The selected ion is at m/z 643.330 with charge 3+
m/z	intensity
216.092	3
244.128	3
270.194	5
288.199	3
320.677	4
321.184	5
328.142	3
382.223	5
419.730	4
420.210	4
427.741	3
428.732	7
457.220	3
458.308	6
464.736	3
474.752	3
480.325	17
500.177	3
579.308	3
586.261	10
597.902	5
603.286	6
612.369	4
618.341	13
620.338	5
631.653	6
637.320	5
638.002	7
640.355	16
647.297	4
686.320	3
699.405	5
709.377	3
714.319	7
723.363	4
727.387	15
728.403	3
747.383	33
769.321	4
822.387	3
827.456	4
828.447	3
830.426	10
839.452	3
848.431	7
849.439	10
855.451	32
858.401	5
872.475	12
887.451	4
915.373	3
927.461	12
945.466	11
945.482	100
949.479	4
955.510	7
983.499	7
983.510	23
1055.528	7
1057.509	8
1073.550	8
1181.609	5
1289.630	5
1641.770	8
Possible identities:
1. LRPLC[+57.0215]SQQPTEC[+57.0215]VALR	99%
Modifications: carbamidomethylation on C5 and carbamidomethylation on C12; Formula: C80H138N26O25S2; Share of listed intensity explained: 66%; Bond coverage: 11 of 15; From protein: Sperm microtubule inner protein 6 (SPMIP6, Q2MH31); Residues: 223-238; Neutral mass: 1926.968 Da; Stretches of unproven order: L1-R2, P3-L4, V13-A14, L15-R16
Peak labels: {"y2": 288.199, "y4": 458.308, "y5": 618.341, "y6": 747.383, "y7": 848.431, "y8": 945.482, "y9": 1073.550, "b2": 270.194, "b4": 480.325, "b5": 640.355, "b6": 727.387, "b7": 855.451, "b8": 983.510, "b10": 1181.609, "y7-H2O": 830.426, "y8-H2O": 927.461, "y8-NH3^2": 464.736, "y9-H2O": 1055.528, "y14-NH3": 1641.770, "b6-H2O": 709.377, "a5": 612.369, "a7": 827.456, "a8": 955.510, "PLC[+57.0215]SQ internal": 586.261, "PLC[+57.0215]SQQ internal": 714.319}

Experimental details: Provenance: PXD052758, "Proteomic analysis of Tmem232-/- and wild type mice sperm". The sample material stems from Mus musculus. The sample: material: sperm from caudal epididymis; time: 8 weeks old; multiplexed genotypes: Tmem232 knockout and wild type. Protein digestion was performed with trypsin. MS instrument: timsTOF Pro. Where isotope peaks gave a fragment's charge, it was converted to its singly charged m/z.